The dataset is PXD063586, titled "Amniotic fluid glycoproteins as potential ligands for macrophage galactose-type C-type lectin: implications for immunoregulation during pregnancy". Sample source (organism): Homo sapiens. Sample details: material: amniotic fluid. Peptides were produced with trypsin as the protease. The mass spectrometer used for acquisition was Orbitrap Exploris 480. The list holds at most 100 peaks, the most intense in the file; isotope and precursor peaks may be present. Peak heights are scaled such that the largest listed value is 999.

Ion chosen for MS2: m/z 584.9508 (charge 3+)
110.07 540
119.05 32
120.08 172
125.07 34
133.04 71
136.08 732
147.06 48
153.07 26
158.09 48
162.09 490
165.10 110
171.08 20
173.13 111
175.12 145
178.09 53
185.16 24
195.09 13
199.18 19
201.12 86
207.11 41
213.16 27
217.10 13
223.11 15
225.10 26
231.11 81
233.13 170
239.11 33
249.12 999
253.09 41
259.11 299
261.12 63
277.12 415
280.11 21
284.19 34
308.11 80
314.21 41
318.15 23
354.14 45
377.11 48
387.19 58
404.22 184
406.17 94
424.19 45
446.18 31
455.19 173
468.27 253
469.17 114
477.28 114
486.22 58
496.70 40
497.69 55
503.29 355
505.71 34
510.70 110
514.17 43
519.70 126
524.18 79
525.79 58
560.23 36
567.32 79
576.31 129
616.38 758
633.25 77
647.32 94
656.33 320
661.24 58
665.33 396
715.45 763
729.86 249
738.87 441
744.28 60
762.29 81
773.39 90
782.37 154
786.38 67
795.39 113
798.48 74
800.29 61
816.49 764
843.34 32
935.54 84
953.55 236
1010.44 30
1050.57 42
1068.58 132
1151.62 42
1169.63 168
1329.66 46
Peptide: [Delta:H(2)C(2)]-YSFC[Carbamidomethyl]TDHTVLVQTR
Posterior probability: 65%
Neutral mass: 1751.831 Da
Identified fragments: 249.12 is a2 | 816.49 is y7 | 715.45 is y6 | 616.38 is y5 | 136.08 is immonium Y | 110.07 is immonium H | 162.09 is a1 | 738.87 is y12++ | 277.12 is b2 | 665.33 is y11++ | 503.29 is y4 | 656.33 is y11-H2O++ | 468.27 is y8-H2O++ | 729.86 is y12-H2O++ | 953.55 is y8 | 404.22 is y3 | 455.19 is internal-TDHT | 120.08 is immonium F | 1169.63 is y10 | 175.12 is y1 | 1068.58 is y9 | 519.70 is b8++ | 477.28 is y8++ | 173.13 is internal-TV-CO | 510.70 is b8-H2O++ | 406.17 is b3-H2O | 201.12 is internal-TV | 935.54 is y8-H2O | 308.11 is internal-FC[Carbamidomethyl] | 524.18 is internal-FC[Carbamidomethyl]TD | 798.48 is y7-H2O | 133.04 is immonium C(cam) | 800.29 is b6 | 525.79 is y9-H2O++ | 158.09 is y1-NH3 | 377.11 is internal-C[Carbamidomethyl]TD | 1329.66 is y11 | 354.14 is internal-TDH | 424.19 is b3 | 514.17 is internal-C[Carbamidomethyl]TDH | 1151.62 is y10-H2O | 1050.57 is y9-H2O | 253.09 is internal-DH | 314.21 is internal-TVL | 560.23 is b9-H2O++ | 239.11 is internal-HT | 213.16 is internal-VL | 225.10 is internal-DH-CO | 185.16 is internal-VL-CO | 280.11 is internal-FC[Carbamidomethyl]-CO